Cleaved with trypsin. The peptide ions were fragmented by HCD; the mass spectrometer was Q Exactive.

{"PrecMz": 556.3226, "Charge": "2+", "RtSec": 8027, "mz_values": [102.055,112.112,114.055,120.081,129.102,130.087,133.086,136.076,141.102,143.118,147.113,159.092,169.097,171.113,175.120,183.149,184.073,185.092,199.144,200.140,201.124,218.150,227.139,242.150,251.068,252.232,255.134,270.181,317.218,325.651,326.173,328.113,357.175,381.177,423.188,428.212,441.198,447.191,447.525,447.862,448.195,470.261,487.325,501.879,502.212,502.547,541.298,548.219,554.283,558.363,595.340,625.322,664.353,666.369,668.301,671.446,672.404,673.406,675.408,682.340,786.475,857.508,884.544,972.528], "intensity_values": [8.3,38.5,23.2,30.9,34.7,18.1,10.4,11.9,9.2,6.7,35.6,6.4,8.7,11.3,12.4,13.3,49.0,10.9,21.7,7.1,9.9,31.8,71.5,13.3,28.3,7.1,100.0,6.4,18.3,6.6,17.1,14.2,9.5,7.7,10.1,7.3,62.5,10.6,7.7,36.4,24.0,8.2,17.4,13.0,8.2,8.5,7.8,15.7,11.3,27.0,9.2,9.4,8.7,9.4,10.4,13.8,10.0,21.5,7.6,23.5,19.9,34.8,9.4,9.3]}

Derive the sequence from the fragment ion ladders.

Charge 2+ and m/z 556.3226 put the neutral mass of the precursor at 1110.631 Da.

Take water plus a proton (19.018) as the start and read the y series from the C-terminus:
y1 147.113: +128.095 = K
y2 218.150: +71.037 = A
y3 317.218: +99.068 = V
y5 487.325: +170.107 = a gap that fits A + V, or G + L/I (order open)
y6 558.363: +71.038 = A
y7 671.446: +113.083 = L/I
y8 786.475: +115.029 = D
y9 857.508: +71.033 = A
y10 972.528: +115.020 = D
Last y ion to MH+: 139.11 = L/I with the terminal +26.02

We read the b series from the N-terminus, starting from a proton (1.007):
b ion 255.134: +254.127 = residues not identified by this step
b ion 326.173: +71.039 = A
b ion 441.198: +115.025 = D
b ion 554.283: +113.085 = L/I
b ion 625.322: +71.039 = A
b ion 682.340: +57.018 = G

Between the cleavages of b 682.340 and y 317.218, by the precursor mass: 113.09 = L/I

Matched peptide: (+26.02)-IDADLAGLVAK. Calculated mass: 1110.628 Da. The masses do not tell L from I, so that choice is not read from the ladders.

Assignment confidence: 90%
Fragment assignments: 112.112 is a1, 129.102 is y1-H2O, 130.087 is y1-NH3, 143.118 is int GL-CO, 147.113 is y1, 171.113 is int GL, 200.140 is y2-H2O, 201.124 is y2-NH3, 218.150 is y2, 227.139 is a2, 242.150 is int LAG, 255.134 is b2, 270.181 is int GLV, 317.218 is y3, 326.173 is b3, 357.175 is int DLAG, 423.188 is b4-H2O, 441.198 is b4, 487.325 is y5, 554.283 is b5, 558.363 is y6, 625.322 is b6, 671.446 is y7, 682.340 is b7, 786.475 is y8, 857.508 is y9, 972.528 is y10